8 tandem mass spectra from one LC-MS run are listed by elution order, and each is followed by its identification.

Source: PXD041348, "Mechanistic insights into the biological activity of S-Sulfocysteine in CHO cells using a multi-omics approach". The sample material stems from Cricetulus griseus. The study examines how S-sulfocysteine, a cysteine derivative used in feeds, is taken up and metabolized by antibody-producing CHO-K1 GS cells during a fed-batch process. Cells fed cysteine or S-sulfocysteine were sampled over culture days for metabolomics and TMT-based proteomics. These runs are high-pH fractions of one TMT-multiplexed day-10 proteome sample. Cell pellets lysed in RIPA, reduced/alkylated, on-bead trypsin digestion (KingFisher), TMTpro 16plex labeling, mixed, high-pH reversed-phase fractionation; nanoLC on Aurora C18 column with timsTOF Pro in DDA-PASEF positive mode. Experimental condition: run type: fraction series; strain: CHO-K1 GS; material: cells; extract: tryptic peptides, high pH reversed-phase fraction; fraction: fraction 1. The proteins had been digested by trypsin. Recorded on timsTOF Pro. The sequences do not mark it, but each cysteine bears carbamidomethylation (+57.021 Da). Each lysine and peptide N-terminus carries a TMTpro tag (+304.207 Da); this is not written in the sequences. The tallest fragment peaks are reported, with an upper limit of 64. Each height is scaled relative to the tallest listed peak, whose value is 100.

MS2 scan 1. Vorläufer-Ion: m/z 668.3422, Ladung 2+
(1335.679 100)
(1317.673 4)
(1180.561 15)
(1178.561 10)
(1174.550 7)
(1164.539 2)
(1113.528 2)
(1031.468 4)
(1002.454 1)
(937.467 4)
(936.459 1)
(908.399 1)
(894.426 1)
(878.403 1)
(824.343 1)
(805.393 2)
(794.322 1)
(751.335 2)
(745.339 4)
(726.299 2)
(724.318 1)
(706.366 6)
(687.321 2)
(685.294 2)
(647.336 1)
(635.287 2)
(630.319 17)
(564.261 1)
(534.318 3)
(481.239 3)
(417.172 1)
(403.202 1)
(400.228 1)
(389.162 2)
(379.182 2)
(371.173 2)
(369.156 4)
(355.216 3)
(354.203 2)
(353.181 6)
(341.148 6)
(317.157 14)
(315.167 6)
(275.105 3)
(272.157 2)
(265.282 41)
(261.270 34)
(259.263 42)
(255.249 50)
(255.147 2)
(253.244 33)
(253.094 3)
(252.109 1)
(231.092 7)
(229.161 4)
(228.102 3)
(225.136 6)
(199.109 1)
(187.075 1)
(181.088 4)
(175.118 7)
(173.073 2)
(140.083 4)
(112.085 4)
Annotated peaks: Imm-R-17 112.09; y1 175.12; y2-17 255.15; y3 400.23; b3 534.32; y5 630.32; b5 706.37; y6 745.34; b7 936.46; prec 1335.68
Putative IDs:
1. GATGDTEQPR	90%

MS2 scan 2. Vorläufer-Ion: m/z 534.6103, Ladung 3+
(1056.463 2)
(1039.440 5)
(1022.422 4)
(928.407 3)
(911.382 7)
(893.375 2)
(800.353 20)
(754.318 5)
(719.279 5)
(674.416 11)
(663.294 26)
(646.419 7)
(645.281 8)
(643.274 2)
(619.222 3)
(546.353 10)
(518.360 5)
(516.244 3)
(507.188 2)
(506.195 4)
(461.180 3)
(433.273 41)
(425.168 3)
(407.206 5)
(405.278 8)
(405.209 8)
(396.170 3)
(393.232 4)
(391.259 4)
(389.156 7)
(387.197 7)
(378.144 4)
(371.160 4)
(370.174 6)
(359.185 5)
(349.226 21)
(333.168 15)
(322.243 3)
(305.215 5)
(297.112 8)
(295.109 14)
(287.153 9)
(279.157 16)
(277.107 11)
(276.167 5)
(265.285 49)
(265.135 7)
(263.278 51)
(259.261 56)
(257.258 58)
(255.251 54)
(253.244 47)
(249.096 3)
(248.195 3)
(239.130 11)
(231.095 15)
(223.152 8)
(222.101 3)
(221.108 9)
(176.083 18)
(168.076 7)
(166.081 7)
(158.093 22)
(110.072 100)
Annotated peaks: Imm-H 110.07; y1-17 158.09; y2 276.17; tag ion 305.22; y3-18 387.20; y3 405.21; a1 405.28; b1 433.27; y4-18 516.24; a2 518.36; b2 546.35; y5-18 645.28; a3 646.42; y5 663.29; b3 674.42; y6 800.35; y7-17 911.38; y7 928.41; y8-17 1039.44; y8 1056.46
Putative IDs:
1. QLQQHEEETR	99%

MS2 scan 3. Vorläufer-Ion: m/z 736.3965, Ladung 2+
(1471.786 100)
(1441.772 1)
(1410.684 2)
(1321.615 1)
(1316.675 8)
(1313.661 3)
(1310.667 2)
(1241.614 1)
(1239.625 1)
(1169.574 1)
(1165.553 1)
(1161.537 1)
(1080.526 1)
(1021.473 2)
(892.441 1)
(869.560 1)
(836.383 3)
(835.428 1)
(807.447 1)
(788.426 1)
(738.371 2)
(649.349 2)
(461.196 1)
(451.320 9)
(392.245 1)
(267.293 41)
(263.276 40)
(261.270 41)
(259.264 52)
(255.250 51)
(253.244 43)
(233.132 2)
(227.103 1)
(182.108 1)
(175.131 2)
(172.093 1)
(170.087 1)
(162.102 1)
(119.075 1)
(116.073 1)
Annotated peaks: b1 392.25; y1 451.32; b4 649.35; b6 835.43; b7 892.44; b8 1021.47; prec 1471.79
Putative IDs:
1. SAGEGEGEK	90%

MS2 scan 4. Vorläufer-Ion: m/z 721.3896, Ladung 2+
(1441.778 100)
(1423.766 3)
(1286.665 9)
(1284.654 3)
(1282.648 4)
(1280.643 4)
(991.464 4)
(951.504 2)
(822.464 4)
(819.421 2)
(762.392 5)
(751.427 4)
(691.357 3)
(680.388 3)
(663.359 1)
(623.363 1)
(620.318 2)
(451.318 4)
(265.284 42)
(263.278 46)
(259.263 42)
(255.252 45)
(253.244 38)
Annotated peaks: y1 451.32; b3 620.32; y3 623.36; y4-17 663.36; y4 680.39; b4 691.36; y5 751.43; b5 762.39; b6 819.42; y6 822.46; y7 951.50; b8 991.46; prec 1441.78
Putative IDs:
1. GEEAAGGDK	90%

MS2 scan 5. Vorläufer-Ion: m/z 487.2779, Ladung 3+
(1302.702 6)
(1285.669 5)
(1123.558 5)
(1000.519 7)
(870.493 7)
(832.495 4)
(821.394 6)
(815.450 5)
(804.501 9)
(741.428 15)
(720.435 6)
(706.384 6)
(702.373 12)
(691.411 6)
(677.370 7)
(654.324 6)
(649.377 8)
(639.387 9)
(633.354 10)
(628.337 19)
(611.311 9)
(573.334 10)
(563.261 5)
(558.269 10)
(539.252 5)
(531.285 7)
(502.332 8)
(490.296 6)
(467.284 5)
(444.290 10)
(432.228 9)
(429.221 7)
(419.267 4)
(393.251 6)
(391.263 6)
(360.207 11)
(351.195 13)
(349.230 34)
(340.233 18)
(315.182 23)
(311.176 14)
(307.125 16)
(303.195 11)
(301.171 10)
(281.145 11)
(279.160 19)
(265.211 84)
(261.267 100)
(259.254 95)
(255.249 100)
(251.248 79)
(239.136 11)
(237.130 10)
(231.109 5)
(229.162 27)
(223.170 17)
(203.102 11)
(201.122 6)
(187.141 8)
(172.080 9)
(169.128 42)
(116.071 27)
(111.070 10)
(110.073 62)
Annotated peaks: b3-18(2+) 351.20; b3(2+) 360.21; y3 432.23; y4 531.29; b2-17 573.33; y5-17 611.31; y5 628.34; a3 691.41; b3-17 702.37; y6 741.43; b4-17 815.45; b4 832.50
Putative IDs:
1. REELPVEQR	90%

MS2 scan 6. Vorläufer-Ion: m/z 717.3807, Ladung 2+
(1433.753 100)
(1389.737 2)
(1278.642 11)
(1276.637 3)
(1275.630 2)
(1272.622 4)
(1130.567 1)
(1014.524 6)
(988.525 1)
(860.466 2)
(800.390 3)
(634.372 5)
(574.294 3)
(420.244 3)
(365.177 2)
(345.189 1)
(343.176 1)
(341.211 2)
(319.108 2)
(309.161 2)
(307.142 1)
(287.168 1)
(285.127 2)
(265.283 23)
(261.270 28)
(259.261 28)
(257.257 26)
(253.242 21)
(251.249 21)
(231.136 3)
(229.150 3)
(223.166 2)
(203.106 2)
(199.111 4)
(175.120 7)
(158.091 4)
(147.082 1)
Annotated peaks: y1-17 158.09; y1 175.12; b1 420.24; y5 574.29; b3 634.37; y7 800.39; b5 860.47; b6 988.53; y9 1014.52; prec 1433.75
Putative IDs:
1. DLTPEQAAER	90%

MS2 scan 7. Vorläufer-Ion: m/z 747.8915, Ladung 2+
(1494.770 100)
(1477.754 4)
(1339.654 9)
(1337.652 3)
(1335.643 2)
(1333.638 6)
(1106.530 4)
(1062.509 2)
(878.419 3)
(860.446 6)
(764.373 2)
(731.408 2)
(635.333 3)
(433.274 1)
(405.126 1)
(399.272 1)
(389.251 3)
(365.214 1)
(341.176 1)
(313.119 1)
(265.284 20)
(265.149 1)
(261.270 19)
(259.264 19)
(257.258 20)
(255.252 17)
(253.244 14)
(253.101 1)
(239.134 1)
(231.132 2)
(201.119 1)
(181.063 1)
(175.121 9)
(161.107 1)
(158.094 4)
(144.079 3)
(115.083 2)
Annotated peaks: y1-17 158.09; y1 175.12; y3 389.25; b1 433.27; b3 635.33; y6 731.41; b4 764.37; y7 860.45; b5 878.42; y9 1062.51; b7 1106.53; prec 1494.77
Putative IDs:
1. QSDENLDLTR	90%

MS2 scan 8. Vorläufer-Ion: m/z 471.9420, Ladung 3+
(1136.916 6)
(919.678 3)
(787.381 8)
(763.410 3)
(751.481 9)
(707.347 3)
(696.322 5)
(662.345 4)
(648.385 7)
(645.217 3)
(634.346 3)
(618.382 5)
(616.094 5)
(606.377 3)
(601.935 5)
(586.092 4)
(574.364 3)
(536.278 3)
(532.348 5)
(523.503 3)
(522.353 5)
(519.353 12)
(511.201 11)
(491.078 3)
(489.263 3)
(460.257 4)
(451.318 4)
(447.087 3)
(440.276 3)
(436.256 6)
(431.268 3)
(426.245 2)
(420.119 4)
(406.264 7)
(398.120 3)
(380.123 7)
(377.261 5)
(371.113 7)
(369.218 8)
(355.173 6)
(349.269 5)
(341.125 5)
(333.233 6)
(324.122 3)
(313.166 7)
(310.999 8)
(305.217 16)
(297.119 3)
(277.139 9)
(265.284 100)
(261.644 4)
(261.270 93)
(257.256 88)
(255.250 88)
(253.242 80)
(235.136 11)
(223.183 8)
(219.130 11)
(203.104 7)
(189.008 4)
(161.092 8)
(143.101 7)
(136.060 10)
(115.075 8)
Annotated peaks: b1 406.26; y1 451.32; y2 522.35; b3 648.39; b4 763.41
Putative IDs:
1. TLEDEAK	90%